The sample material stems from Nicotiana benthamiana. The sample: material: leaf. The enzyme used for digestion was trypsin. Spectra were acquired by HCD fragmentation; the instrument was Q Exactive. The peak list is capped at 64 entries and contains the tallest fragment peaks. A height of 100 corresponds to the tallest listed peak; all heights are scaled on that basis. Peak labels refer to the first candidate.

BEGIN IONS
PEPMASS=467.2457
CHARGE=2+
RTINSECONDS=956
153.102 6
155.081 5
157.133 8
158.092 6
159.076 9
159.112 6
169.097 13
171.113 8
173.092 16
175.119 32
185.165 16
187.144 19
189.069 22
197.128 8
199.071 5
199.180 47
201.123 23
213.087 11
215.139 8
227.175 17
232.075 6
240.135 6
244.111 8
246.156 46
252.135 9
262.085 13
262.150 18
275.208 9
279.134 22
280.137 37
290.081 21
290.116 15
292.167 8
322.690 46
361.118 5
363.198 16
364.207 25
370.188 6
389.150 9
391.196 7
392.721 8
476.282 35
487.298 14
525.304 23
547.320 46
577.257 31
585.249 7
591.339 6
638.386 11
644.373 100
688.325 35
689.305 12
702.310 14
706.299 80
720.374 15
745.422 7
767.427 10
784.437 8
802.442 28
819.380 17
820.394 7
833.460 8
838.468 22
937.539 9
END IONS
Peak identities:
| m/z | ion |
|---|---|
| 158.092 | y1-NH3 |
| 175.119 | y1 |
| 189.069 | b2 |
| 262.150 | y2 |
| 290.116 | b3 |
| 322.690 | y6++ |
| 363.198 | y3 |
| 364.207 | y7-H2O++ |
| 392.721 | y8-H2O++ |
| 476.282 | y4 |
| 547.320 | y5 |
| 644.373 | y6 |
| 745.422 | y7 |
| 784.437 | y8-H2O |
| 802.442 | y8 |
Sequences that fit:
1. MGTPALTSR 0.99
Mods: none
Formula: C38H68N12O13S
Mass error: +2.0 ppm
Explained intensity: 35%
Observed mass: 932.477 Da